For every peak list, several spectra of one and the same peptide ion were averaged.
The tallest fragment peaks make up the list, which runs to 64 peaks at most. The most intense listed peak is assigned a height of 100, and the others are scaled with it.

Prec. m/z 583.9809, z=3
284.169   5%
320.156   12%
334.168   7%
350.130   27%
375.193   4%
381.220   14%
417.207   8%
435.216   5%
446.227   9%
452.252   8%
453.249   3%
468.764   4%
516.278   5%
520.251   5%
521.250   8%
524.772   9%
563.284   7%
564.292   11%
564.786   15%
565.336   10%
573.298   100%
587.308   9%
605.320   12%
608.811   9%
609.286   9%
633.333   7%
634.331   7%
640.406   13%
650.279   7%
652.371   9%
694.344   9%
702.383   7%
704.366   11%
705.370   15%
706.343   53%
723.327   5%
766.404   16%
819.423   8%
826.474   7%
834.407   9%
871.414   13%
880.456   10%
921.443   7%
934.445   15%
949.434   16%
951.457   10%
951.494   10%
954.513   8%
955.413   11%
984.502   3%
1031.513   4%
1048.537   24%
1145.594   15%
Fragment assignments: 284.17 [y2], 381.22 [y3], 452.25 [y4], 565.34 [y5], 652.37 [y6], 766.40 [y7], 880.46 [y8], 951.49 [y9], 1048.54 [y10], 524.77 [y10(2+)], 1145.59 [y11], 573.30 [y11(2+)], 608.81 [y12(2+)], 320.16 [b3], 605.32 [b6], 702.38 [b7], 984.50 [b10], 375.19 [y7-NH3(2+)], 934.45 [y9-NH3], 1031.51 [y10-NH3], 564.29 [y11-H2O(2+)], 564.79 [y11-NH3(2+)], 516.28 [b5-H2O], 587.31 [b6-H2O], 334.17 [int(GYL)], 435.22 [int(GYLT)], 453.25 [y4 iso1]
Assignment: VGYLTAPPANNSIAPHK
Reliability: very high
Modifications: none; Formula: C79H124N22O23; Calculated monoisotopic mass: 1748.9210 Da; Bond coverage: 12 of 16

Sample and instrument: The sample is from Zea mays. Fragmentation mode: CID.